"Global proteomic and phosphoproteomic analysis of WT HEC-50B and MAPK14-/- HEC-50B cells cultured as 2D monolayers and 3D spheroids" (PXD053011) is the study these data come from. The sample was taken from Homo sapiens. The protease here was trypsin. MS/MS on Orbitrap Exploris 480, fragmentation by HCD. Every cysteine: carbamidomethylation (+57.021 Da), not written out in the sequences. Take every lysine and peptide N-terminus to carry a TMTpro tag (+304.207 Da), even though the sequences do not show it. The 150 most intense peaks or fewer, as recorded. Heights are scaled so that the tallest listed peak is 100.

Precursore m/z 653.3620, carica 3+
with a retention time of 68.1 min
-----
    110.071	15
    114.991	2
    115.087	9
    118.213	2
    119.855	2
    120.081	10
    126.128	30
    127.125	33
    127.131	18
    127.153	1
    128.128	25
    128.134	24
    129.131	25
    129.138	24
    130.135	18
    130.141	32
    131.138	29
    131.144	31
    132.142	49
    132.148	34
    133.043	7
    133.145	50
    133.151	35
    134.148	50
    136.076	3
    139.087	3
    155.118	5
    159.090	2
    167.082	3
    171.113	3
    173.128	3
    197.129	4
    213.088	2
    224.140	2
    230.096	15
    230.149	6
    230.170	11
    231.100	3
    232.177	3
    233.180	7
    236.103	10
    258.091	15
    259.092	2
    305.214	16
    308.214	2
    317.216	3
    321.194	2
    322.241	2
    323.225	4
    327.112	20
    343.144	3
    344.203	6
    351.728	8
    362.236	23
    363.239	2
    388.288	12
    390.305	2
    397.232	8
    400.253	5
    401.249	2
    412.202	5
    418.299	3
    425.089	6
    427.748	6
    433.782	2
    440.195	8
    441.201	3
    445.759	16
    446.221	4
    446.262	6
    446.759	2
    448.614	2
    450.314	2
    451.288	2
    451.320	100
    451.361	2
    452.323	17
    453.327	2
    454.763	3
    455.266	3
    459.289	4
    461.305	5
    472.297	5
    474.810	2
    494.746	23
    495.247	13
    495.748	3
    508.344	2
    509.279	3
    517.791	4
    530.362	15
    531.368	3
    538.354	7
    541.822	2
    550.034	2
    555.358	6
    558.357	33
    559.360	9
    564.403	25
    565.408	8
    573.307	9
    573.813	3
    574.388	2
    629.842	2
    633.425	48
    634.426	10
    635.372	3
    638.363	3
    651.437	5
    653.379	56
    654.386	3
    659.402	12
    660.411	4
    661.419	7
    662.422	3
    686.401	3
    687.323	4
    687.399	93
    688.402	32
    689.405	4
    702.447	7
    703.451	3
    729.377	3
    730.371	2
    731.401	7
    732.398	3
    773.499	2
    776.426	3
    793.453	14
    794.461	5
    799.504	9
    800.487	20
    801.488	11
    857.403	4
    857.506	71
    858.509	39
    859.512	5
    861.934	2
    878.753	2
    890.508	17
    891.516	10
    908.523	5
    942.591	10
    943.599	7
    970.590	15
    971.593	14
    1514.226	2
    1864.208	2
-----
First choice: GPVEIGLPCS(ph)IK
Assignment confidence: near certain, 99%
Monoisotopic mass: 1957.0605 Da
Precursor error: +1.9 ppm
Intensity explained: 77%
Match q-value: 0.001
Protein match: Protein kinase C theta type (PRKCQ, Q04759)
Position in protein: 314-325
Taxon: Homo sapiens
Peptide ends: one end was not made by the enzyme
Residues whose order the peaks leave open: none
Assigned peaks:
126.13 reporter ion
127.13 reporter ion
127.13 reporter ion
128.13 reporter ion
128.13 reporter ion
129.13 reporter ion
129.14 reporter ion
130.14 reporter ion
130.14 reporter ion
131.14 reporter ion
131.14 reporter ion
132.14 reporter ion
132.15 reporter ion
133.04 C(cam) immonium
133.15 reporter ion
133.15 reporter ion
134.15 reporter ion
171.11 int(IG)
197.13 int(PV)
230.10 int(PC-CO)
231.10 int(PC-CO) isotope
258.09 int(PC)
259.09 int(PC) isotope
305.21 cleaved tag
317.22 y3-H3PO4++
362.24 b1
363.24 b1 isotope
397.23 y4-H3PO4++
425.09 int(PCS(ph))
445.76 y5-H3PO4++
446.22 y4++
446.26 y5-H3PO4++ isotope
451.32 y1
452.32 y1 isotope
453.33 y1 2nd isotope
459.29 b2
494.75 y5++
495.25 y5++ isotope
495.75 y5++ 2nd isotope
530.36 a3
531.37 a3 isotope
558.36 b3
559.36 b3 isotope
564.40 y2
565.41 y2 isotope
633.43 y3-H3PO4
634.43 y3-H3PO4 isotope
659.40 a4
660.41 a4 isotope
687.40 b4
688.40 b4 isotope
689.41 b4 2nd isotope
731.40 y3
793.45 y4-H3PO4
794.46 y4-H3PO4 isotope
800.49 b5
801.49 b5 isotope
857.51 b6
858.51 b6 isotope
859.51 b6 2nd isotope
890.51 y5-H3PO4
891.52 y5-H3PO4 isotope
942.59 a7
943.60 a7 isotope
970.59 b7
971.59 b7 isotope